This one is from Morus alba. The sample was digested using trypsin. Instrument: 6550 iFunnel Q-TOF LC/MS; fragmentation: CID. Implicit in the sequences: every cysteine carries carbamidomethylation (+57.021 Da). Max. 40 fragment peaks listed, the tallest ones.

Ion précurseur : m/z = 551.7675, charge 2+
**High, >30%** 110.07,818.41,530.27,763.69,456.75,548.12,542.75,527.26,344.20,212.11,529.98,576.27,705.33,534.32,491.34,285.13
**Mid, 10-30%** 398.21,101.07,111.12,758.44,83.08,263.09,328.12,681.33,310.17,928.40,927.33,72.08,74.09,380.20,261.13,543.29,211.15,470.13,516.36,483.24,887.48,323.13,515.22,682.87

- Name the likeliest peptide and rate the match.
  HFLEQGTDR
Certainty: 98%

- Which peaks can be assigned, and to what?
  818.41 -> y7+, 542.75 -> parent-H2O++, 527.26 -> b4+, 576.27 -> y5+, 705.33 -> y6+, 285.13 -> b2+, 398.21 -> b3+, 380.20 -> b3-H2O+, 483.24 -> y8++

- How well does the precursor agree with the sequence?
  Calculated m/z: 551.7674; error: +0.1 ppm.